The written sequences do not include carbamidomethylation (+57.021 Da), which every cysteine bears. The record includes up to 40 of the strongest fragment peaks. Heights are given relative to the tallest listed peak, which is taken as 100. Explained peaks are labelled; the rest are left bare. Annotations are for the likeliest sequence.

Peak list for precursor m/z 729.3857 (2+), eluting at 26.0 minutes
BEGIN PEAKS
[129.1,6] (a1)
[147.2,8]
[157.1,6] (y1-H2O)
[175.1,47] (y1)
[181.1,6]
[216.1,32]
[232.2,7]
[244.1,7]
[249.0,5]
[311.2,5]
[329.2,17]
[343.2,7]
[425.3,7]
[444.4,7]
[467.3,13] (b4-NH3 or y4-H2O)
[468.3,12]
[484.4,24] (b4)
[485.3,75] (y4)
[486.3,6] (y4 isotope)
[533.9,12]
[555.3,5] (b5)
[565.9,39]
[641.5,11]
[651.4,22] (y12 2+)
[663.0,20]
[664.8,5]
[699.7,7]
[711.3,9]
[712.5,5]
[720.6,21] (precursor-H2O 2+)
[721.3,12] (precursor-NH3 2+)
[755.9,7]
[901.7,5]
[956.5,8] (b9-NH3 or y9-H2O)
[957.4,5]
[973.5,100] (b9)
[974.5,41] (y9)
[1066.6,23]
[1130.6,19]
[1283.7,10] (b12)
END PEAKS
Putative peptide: RVLDAMATDPGRR
Chance of being right: 0.90
Formula: C59H104N22O19S
Calculated monoisotopic mass: 1456.7569 Da
Mass error: -0.0 ppm
Matched intensity: 58%
Backbone bonds with an ion: 5 of 12
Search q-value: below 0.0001
Precursor neutral mass: 1456.757 Da
Order not fixed by the main ion series: V2-D4, M6-D9, P10-R12

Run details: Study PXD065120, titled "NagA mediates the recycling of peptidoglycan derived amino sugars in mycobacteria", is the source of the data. Taxon: Mycolicibacterium smegmatis. Conditions of this sample: material: whole cells; medium: Middlebrook 7H9; time: mid-exponential phase (OD600 0.8); genotype: wild type. Digest: trypsin. Note that the instrument was Orbitrap Fusion. Expect fragment mass errors of up to 0.5 m/z.